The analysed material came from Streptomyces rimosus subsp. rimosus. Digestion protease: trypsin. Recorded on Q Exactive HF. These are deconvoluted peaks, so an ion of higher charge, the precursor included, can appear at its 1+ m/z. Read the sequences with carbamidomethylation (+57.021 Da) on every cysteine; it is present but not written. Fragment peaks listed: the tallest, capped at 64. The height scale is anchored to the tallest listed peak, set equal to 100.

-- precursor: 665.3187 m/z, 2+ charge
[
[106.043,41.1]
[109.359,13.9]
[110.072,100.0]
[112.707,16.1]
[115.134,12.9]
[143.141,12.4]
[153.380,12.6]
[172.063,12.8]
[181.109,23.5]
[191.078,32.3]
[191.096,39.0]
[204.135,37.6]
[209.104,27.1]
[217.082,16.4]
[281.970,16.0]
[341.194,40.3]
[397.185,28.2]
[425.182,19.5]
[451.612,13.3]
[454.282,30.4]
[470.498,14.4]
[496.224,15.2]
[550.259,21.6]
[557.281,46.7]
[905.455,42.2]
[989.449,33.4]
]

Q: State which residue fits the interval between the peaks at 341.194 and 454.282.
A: Gap: 113.088 | Match: leucine or isoleucine (L/I) | Residue mass: 113.084

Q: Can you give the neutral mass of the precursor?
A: 1328.623 Da, where the mass equals 2 times (m/z − 1.00728).

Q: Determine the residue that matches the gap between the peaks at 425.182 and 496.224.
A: The distance between the peaks is 71.042, which fits the residue mass of alanine (A), 71.037.

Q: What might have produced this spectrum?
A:
* TDAHAQHDLHGK: very strong

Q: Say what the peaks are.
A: Imm-H (110.07), internal AH-CO (181.11), y2+ (204.14), internal AH (209.10), b2+ (217.08), y3+ (341.19), a4+ (397.19), b4+ (425.18), y4+ (454.28), b5+ (496.22), y10++ (557.28), y8+ (905.46), b9+ (989.45)